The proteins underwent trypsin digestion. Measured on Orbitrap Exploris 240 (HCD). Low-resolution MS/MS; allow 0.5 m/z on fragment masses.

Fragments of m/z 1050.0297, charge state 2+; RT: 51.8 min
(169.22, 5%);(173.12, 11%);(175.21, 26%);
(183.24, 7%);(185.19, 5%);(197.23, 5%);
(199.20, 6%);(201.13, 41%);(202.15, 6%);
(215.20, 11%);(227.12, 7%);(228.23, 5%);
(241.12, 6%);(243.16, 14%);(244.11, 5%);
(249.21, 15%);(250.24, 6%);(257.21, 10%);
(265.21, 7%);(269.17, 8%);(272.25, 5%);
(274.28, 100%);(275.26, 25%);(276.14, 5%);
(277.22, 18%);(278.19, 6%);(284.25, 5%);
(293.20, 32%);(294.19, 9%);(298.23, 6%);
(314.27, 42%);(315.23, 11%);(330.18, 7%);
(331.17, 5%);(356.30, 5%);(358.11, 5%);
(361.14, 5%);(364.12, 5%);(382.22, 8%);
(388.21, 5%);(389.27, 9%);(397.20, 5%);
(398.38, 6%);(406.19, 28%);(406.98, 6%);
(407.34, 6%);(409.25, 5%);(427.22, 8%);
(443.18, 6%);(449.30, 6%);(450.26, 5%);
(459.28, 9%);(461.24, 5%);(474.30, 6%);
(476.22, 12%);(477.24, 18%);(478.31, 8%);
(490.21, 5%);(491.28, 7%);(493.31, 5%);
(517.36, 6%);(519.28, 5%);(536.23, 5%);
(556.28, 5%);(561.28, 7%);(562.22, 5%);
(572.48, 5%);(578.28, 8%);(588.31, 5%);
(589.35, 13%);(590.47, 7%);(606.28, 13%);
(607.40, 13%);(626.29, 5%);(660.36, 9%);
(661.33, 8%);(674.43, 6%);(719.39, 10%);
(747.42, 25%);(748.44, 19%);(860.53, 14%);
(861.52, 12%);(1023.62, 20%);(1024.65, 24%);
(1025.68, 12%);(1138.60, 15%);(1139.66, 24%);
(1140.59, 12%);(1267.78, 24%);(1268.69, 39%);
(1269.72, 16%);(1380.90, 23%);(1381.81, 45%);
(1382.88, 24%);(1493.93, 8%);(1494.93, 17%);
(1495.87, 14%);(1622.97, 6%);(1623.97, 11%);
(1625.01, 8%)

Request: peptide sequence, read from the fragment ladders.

The precursor's neutral mass is 2098.045 Da, given m/z 1050.0297 and charge 2+.

y ions in order from the C-terminus, measured from water plus a proton (19.018):
y1 175.21: +156.19 = R
y2 274.28: +99.07 = V
y3 389.27: +114.99 = D
y4 476.22: +86.95 = S
y5 589.35: +113.13 = L/I
y6 660.36: +71.01 = A
y7 747.42: +87.06 = S
y8 860.53: +113.11 = L/I
y9 1023.62: +163.09 = Y
y10 1138.60: +114.98 = D
y11 1267.78: +129.18 = E
y12 1380.90: +113.12 = L/I
y13 1493.93: +113.03 = L/I
y14 1622.97: +129.04 = E
MH+ - last y ion: 476.08 = residues left unassigned

b series, reading in from the N-terminus, initial value a proton (1.007):
b2 201.13: +200.12 = maybe A + E, or C + P, or L/I + S, or T + V; order not shown
b3 314.27: +113.14 = L/I
b4 477.24: +162.97 = Y
b5 606.28: +129.04 = E
b6 719.39: +113.11 = L/I
b? 1623.97: +904.58 = residues left unassigned

Partial sequence: <200.12>LYELLEDYLSALSDVR. Read L as L or I.

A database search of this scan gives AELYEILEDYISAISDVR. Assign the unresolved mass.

200.12 = AE (calculated 200.080)
Total: 2098.047 Da calculated, 2098.045 Da from the precursor.

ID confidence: 0.99
Labelled peaks: a2 = 173.12, y1 = 175.21, b2-H2O = 183.24, b2 = 201.13, y2-NH3 = 257.21, y2 = 274.28, b3 = 314.27, y3 = 389.27, a4 = 449.30, b4-H2O or y4-NH3 = 459.28, y4 = 476.22, b4 = 477.24, b4 isotope = 478.31, a5 = 578.28, b5-H2O = 588.31, y5 = 589.35, b5 = 606.28, y6 = 660.36, b6 = 719.39, y7 = 747.42, y8 = 860.53, y9 = 1023.62, y10 = 1138.60, y11 = 1267.78, y12 = 1380.90, y13 = 1493.93, y14 = 1622.97, b14 = 1623.97, b14 isotope = 1625.01